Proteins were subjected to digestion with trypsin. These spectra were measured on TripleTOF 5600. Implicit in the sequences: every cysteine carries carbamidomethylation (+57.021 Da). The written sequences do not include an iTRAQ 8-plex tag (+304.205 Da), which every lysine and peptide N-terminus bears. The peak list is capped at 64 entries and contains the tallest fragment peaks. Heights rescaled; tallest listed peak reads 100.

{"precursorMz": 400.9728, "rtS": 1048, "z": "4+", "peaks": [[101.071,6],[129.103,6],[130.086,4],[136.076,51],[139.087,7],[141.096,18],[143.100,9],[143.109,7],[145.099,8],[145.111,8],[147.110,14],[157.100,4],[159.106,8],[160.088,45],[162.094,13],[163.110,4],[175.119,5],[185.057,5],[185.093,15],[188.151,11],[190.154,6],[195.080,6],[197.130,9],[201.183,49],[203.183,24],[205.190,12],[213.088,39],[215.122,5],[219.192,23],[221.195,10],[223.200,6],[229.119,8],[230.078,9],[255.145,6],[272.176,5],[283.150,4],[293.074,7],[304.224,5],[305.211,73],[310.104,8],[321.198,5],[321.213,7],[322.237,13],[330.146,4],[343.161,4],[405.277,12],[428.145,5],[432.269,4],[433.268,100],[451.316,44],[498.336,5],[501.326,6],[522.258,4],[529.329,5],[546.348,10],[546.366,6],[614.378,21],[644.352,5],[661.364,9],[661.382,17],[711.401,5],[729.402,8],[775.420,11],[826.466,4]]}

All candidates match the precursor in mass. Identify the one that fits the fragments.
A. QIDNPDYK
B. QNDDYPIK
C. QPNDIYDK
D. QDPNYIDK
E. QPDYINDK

QIDNPDYK, listed as A. Matched ions (b and y): 8 for A, 2 for B, 3 for C, 2 for D and 2 for E.

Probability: 0.99
What each peak is:
451.316 → y1
614.378 → y2
729.402 → y3
826.466 → y4
433.268 → b1
546.348 → b2
661.382 → b3
775.420 → b4
711.401 → y3-H2O
529.329 → b2-NH3
644.352 → b3-NH3
405.277 → a1
343.161 → IDN internal
101.071 → Imm-Q
136.076 → Imm-Y
305.211 → whole tag